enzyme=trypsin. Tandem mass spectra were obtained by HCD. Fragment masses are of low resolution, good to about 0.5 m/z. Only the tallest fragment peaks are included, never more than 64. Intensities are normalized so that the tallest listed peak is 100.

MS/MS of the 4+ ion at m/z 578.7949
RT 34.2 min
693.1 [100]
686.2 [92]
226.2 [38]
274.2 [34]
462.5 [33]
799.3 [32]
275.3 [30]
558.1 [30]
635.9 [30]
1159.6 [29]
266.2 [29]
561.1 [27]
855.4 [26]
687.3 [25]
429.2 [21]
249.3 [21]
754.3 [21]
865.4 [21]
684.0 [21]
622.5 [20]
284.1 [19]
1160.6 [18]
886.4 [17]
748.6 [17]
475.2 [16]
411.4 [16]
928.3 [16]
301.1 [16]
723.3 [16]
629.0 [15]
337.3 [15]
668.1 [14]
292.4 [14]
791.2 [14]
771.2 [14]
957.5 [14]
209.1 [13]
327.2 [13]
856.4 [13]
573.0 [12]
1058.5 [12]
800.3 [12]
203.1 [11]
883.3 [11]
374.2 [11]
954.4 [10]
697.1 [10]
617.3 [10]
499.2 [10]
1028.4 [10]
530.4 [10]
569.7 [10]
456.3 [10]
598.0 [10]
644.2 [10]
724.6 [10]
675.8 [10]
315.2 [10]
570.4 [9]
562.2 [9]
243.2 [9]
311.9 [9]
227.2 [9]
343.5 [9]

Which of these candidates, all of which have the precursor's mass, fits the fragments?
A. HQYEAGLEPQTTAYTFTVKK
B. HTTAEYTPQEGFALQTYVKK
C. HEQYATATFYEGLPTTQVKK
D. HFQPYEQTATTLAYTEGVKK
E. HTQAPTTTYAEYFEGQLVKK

Candidate A. Matched b and y ions by option: 23 for A, 3 for B, 7 for C, 3 for D and 4 for E.

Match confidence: confident, 99%
Peak identities: y3 (374.2), y4 (475.2), y5 (622.5), y5 2+ (311.9), y6 (723.3), y7 (886.4), y8 (957.5), y9 (1058.5), y10 (1159.6), y11 2+ (644.2), y12 2+ (693.1), y12 3+ (462.5), b2 (266.2), b3 (429.2), b4 (558.1), b5 2+ (315.2), b6 (686.2), b7 (799.3), b8 (928.3), b6-H2O (668.1), b5 or y17 3+ (629.0), b6 isotope (687.3), b7 isotope (800.3), y10 isotope (1160.6)